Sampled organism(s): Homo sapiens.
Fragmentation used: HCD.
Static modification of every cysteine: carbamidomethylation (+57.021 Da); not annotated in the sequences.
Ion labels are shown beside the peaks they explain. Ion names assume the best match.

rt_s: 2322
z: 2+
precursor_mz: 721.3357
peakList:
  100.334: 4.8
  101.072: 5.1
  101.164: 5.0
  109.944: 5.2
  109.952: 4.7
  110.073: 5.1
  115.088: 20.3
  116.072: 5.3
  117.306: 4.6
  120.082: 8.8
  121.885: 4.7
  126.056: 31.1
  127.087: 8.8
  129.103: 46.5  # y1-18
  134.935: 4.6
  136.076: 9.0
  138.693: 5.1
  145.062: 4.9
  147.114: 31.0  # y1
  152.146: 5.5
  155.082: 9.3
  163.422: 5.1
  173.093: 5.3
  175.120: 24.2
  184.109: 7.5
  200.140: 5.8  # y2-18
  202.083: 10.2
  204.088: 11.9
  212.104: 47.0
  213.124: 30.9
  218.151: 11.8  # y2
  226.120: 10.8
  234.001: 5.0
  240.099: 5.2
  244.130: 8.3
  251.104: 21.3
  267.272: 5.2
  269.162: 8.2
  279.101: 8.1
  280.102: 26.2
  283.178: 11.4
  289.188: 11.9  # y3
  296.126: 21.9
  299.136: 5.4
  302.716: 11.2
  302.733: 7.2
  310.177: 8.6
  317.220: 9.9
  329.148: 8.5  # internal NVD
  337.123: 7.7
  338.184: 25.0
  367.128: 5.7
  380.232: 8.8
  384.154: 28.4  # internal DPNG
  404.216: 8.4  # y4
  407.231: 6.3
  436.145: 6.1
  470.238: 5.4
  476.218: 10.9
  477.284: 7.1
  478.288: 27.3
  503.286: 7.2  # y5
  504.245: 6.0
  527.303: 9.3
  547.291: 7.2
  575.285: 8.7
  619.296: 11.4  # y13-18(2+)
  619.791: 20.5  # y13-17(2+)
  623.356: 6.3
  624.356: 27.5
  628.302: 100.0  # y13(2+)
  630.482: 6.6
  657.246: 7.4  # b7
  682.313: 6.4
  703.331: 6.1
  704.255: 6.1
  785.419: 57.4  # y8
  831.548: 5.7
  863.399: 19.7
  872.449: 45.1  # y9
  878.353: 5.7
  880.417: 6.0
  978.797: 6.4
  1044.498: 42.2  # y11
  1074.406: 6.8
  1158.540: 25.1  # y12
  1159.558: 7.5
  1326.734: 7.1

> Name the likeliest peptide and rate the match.
ADPNGDSPANVDAAK - confident, 99%

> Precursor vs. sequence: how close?
The theoretical m/z is 721.3313, which gives an error of +6.1 ppm.